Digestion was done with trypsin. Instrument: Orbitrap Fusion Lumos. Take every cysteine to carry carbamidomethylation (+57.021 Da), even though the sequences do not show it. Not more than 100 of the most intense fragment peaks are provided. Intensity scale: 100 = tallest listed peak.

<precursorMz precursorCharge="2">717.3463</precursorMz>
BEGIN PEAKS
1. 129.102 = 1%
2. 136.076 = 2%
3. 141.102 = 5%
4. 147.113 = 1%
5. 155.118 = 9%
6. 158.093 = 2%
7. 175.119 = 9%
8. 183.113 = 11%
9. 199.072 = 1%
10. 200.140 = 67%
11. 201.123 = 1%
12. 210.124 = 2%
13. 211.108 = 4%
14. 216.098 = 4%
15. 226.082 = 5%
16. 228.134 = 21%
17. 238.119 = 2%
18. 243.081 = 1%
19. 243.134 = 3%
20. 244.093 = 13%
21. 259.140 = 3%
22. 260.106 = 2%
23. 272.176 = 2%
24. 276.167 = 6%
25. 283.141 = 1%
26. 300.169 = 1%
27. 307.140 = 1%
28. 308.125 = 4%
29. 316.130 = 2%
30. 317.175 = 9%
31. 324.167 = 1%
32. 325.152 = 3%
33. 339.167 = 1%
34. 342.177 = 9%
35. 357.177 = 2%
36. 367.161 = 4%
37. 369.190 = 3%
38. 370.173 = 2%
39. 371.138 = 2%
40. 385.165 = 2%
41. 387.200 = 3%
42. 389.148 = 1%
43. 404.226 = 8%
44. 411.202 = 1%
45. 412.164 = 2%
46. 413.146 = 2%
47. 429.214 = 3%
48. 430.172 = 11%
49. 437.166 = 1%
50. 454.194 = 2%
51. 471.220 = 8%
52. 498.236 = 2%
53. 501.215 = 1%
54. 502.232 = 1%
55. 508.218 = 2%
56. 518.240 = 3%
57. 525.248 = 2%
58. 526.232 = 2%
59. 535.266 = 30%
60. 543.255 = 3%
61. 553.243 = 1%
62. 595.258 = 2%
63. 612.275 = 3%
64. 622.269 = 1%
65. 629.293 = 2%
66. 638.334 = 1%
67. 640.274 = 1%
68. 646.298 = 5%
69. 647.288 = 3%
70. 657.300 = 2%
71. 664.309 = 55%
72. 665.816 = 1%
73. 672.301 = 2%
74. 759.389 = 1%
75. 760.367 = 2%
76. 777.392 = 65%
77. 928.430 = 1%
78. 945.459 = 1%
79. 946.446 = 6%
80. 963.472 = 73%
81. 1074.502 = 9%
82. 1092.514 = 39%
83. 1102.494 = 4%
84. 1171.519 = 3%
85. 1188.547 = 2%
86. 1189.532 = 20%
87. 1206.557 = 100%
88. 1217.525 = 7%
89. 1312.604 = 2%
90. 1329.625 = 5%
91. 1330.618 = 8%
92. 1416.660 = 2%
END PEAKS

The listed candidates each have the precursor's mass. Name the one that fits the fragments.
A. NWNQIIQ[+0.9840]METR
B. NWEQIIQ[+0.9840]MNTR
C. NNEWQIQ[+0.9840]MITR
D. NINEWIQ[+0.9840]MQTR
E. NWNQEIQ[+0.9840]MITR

D; NINEWIQ[+0.9840]MQTR.

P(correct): 99%
What each peak is:
mz,ion
158.093,y1-17
175.119,y1
200.140,a2
210.124,b2-18
211.108,b2-17
216.098,internal NE-28
226.082,internal NE-18
228.134,b2
243.134,internal IQ[+0.9840]
244.093,internal NE
259.140,y2-17
260.106,internal MQ
272.176,internal WI-28
276.167,y2
300.169,internal WI
316.130,internal EW
324.167,b3-18
325.152,b3-17
339.167,internal INE-18
342.177,b3
357.177,internal INE
387.200,y3-17
389.148,internal Q[+0.9840]MQ
404.226,y3
411.202,internal EWI-18
412.164,internal NEW-18
429.214,internal EWI
430.172,internal NEW
454.194,b4-17
471.220,b4
502.232,internal IQ[+0.9840]MQ
518.240,y4-17
535.266,y4
543.255,internal INEW
640.274,b5-17
646.298,y5-18
647.288,y5-17
657.300,b5
664.309,y5
759.389,y6-18
760.367,y6-17
777.392,y6
945.459,y7-18
946.446,y7-17
963.472,y7
1074.502,y8-18
1092.514,y8
1188.547,y9-18
1189.532,y9-17
1206.557,y9